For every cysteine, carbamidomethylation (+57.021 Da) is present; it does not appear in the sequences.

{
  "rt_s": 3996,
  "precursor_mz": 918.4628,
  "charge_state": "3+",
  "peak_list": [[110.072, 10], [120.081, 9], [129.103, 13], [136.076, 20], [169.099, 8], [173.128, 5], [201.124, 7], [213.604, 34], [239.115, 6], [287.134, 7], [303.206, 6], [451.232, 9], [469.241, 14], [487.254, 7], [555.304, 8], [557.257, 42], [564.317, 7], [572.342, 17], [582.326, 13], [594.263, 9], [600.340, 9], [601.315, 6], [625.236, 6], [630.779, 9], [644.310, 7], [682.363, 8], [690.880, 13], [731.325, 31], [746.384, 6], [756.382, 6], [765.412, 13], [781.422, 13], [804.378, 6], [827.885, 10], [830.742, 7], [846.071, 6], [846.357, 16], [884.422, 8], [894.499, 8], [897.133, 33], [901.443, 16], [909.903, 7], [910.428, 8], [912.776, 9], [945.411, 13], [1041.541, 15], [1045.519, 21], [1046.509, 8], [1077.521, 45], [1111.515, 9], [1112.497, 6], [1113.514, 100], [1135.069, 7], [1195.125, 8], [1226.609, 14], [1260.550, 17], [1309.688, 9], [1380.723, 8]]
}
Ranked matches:
#1 LSTGGALPDKLQQALM[+15.9949]PAVDHATCSR	0.90
Precursor error: +1.1 ppm; Intensity explained: 60%; Protein: Elastase 3 like isoform X1 (ela3l, A0A8M9QDY3); Location: 163-188
Peaks accounted for: 594.263 y5, 731.325 y6, 846.357 y7, 945.411 y8, 1113.514 y10, 557.257 y10++, 1260.550 y11, 630.779 y11++, 1077.521 y19++, 1226.609 y23++, 201.124 b2, 487.254 b6, 600.340 b7, 1309.688 b13, 1380.723 b14, 690.880 b14++, 469.241 b6-H2O, 582.326 b7-H2O, 682.363 b14-NH3++, 173.128 a2, 572.342 a7, 897.133 precursor-CH4SO+++, 912.776 precursor-NH3+++, 169.099 int. PA, 287.134 int. TGGA, 110.072 imm H

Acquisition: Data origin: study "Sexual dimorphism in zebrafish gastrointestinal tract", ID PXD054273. Taxonomy: Danio rerio. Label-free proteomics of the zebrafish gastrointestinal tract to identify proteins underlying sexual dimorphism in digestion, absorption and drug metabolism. The proteins had been digested by trypsin. The instrument in this experiment was Q Exactive HF; ions were fragmented by HCD.